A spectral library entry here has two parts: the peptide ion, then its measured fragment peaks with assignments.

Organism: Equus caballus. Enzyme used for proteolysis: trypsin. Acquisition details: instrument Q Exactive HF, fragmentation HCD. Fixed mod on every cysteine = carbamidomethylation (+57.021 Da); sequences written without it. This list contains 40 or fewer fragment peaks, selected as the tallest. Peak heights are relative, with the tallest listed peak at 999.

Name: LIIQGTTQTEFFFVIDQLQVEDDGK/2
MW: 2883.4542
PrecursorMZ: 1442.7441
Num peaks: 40
199.182 344 a(2)
204.088 131
204.135 179 y(2)
227.177 577 b(2)
242.151 255 int(IQ)
319.163 195 y(3)
340.261 136 b(3)
412.259 101 int(IIQG)
434.190 285 y(4)
545.221 106 y(5)-H2O
563.233 645 y(5)
662.302 535 y(6)
709.432 130 b(7)-H2O
772.349 119 y(7)-H2O
773.332 233 y(7)-NH3
790.361 438 y(7)
855.495 100 b(8)
903.445 379 y(8)
956.553 101 b(9)
1014.482 220 y(9)-NH3
1031.507 427 y(9)
1067.568 104
1085.583 125 b(10)
1146.532 999 y(10)
1232.661 118 b(11)
1259.617 892 y(11)
1358.687 644 y(12)
1505.759 653 y(13)
1652.826 529 y(14)
1799.906 465 y(15)
1928.946 286 y(16)
2029.991 419 y(17)
2031.969 122
2141.003 161 y(18)-NH3
2142.034 138
2158.044 152 y(18)
2259.082 208 y(19)
2260.076 318 y(19) 13C
2361.122 106
2417.146 290 y(21)
Probability: 99%

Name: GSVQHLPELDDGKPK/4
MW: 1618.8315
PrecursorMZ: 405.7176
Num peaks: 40
117.067 340 a(2)
129.103 825 y(1)-H2O
130.087 94 y(1)-NH3
145.062 276 b(2)
147.114 141 y(1)
159.114 477
169.134 319
186.125 278 int(GK)
197.129 170
199.109 183 int(PE-CO)
215.145 252 y(4)(2+)
223.156 125 int(HL-CO)
226.156 212 y(2)-H2O
227.103 279 int(PE)
244.167 999 y(2)
249.099 230
251.152 213 int(HL)
266.126 134 int(QH)
272.659 88 y(5)(2+)
330.174 90 y(6)(2+)
361.201 100
362.184 144
365.195 268 int(VQH)
379.210 245 int(QHL)
429.284 327 y(4)
455.218 92 int(PELD)
478.280 233 int(VQHL)
491.239 98 b(5)-H2O
499.763 261 y(9)(2+)
544.312 389 y(5)
587.297 135
588.284 152
605.309 174 b(6)-NH3
614.353 308
659.338 620 y(6)
704.377 163
713.421 147
772.422 237 y(7)
901.467 123 y(8)
998.523 118 y(9)
Probability: 99%